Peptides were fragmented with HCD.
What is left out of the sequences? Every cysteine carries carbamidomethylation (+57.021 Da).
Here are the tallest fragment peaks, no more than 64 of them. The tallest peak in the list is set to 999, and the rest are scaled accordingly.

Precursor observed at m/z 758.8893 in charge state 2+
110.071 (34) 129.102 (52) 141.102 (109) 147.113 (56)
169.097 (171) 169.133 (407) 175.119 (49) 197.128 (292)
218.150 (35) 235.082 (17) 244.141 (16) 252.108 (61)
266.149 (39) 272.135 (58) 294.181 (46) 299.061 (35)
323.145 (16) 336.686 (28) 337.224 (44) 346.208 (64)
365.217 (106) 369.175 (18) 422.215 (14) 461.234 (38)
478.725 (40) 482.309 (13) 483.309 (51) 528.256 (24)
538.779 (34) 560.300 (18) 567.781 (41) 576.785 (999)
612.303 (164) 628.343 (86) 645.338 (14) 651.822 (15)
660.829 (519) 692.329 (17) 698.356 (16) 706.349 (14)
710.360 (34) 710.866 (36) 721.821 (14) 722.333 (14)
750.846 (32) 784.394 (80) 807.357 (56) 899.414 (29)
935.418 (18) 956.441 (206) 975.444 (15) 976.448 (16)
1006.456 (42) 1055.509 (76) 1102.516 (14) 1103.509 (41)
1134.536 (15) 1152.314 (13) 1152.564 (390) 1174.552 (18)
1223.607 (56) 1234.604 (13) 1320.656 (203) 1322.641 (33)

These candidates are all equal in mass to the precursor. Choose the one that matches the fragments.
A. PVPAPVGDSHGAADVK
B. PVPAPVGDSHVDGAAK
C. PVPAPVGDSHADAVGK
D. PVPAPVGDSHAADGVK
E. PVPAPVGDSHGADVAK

Option B, PVPAPVGDSHVDGAAK.

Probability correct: 99%
Explained peaks: 576.785 is y12(2+) | 660.829 is y14(2+) | 169.133 is a2 | 1152.564 is y12 | 197.128 is b2 | 956.441 is y10 | 1320.656 is y14 | 169.097 is int(PA) | 612.303 is y13(2+) | 141.102 is int(PA-CO) | 365.217 is b4 | 784.394 is y8 | 1055.509 is y11 | 346.208 is y4 | 147.113 is y1 | 1223.607 is y13 | 129.102 is y1-H2O | 294.181 is b3 | 337.224 is a4 | 567.781 is y12-H2O(2+) | 478.725 is y10(2+) | 266.149 is int(PAP) | 461.234 is y5 | 710.866 is y15(2+) isotope | 218.150 is y2 | 710.360 is y15(2+) | 110.071 is Imm-H | 899.414 is y9 | 528.256 is y11(2+) | 560.300 is y6 | 369.175 is int(PVGD) | 651.822 is y14-H2O(2+)